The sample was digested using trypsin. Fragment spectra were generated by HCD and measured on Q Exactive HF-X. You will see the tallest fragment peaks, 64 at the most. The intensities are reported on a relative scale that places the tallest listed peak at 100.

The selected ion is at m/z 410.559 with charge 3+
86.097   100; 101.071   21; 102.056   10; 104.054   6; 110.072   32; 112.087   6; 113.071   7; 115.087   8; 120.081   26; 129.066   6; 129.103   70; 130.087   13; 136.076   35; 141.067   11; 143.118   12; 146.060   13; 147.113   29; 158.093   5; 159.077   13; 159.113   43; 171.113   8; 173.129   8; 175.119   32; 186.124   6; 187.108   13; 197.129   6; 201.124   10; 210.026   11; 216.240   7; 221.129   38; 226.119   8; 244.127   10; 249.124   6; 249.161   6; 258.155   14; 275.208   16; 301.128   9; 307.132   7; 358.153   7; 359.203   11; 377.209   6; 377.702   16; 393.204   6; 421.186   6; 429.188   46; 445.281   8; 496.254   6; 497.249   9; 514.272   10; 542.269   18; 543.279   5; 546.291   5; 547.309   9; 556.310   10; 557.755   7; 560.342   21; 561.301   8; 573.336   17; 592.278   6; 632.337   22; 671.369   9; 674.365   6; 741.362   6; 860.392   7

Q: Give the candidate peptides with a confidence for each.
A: HYGALQGLDKK
ID confidence: near certain
Also possible: none found

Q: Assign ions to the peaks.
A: imm(L/I) at 86.097 | y1-H2O at 129.103 | b4 at 429.188 | imm(Y) at 136.076 | imm(H) at 110.072 | y1 at 147.113 | imm(Q) at 101.071 | y5 at 560.342 | b5 at 542.269 | y2 at 275.208 | y3-NH3++ at 187.108 | y1-NH3 at 130.087 | b2 at 301.128 | y6-NH3 at 671.369 | b3 at 358.153

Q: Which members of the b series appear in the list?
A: b2, b3, b4 and b5.